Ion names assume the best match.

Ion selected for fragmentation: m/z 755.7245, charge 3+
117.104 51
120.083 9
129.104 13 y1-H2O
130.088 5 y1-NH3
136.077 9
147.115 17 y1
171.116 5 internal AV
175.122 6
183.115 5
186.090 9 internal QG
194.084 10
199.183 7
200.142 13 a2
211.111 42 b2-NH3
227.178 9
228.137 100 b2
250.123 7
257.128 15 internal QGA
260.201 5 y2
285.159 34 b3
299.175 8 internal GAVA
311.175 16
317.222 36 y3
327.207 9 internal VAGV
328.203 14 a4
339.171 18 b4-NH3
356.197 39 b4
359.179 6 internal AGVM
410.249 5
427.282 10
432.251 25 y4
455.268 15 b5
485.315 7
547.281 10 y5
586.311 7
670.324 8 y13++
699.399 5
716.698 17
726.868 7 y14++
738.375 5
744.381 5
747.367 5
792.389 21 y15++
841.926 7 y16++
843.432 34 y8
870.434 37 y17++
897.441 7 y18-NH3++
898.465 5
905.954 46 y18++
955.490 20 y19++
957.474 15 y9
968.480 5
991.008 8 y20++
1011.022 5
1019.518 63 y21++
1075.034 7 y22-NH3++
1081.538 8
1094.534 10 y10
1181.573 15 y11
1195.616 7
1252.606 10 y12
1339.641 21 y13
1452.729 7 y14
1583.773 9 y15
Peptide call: VQGAVAGVMISASHNPAQDN(deam)GIK - firm, 99%
Modifications: deamidation on N20; Chemical formula: C95H157N29O33S; Monoisotopic mass: 2264.1219 Da; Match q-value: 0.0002; From protein: Phosphoglucosamine mutase (glmM, A0A2R7ZWE5); Residues: 91-113; Organism: Carnobacterium divergens; Order taken from the database: V1-Q2, P16-Q18

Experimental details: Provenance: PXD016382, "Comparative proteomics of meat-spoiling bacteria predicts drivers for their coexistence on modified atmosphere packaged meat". Recorded for this sample: material: bacterial cells; medium: meat simulation medium; time: exponential growth phase. Peptides were produced with trypsin as the protease. Spectra were recorded on Q Exactive HF-X using HCD fragmentation.